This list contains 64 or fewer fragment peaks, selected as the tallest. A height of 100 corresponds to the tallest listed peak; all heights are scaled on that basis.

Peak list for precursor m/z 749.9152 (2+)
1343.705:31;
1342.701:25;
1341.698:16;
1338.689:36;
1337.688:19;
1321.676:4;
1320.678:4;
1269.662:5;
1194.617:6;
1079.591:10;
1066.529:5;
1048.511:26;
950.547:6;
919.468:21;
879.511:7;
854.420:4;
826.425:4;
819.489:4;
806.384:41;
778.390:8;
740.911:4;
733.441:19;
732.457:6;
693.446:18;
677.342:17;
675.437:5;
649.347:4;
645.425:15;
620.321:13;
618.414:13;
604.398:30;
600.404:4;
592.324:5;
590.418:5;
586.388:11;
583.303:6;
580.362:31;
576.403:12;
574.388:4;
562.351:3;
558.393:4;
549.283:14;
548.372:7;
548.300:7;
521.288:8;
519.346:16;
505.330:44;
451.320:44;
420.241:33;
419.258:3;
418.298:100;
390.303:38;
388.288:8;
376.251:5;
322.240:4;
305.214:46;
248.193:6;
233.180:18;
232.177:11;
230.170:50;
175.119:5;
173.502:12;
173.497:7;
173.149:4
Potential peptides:
#1 [TMTpro]-DEAGEIEK[TMTpro] (confidence 99%)
Molecular formula: C52[13C]14H109N11[15N]4O23 | Precursor mass error: -0.9 ppm | Observed mass: 1497.816 Da
Fragment matches: {"tag ion": 305.21, "y1": 451.32, "b5": 806.38, "b1": 420.24, "y2": 580.36, "b7": 1048.51, "b6": 919.47, "y3": 693.45, "b4": 677.34, "b2": 549.28, "b3": 620.32, "y7": 1079.59, "a5": 778.39, "a2": 521.29, "y5": 879.51, "y6": 950.55, "a3": 592.32, "y3-H2O": 675.44, "p-H2O(2+)": 740.91, "a4": 649.35, "y2-H2O": 562.35}

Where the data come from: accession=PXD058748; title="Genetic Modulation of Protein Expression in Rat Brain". In terms of species, the sample is from Rattus norvegicus. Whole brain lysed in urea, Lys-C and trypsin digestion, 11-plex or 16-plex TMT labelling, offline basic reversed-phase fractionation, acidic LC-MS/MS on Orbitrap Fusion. Sample conditions: material: whole brain. The proteins underwent trypsin digestion. Instrument: Orbitrap Fusion (fragmentation by HCD).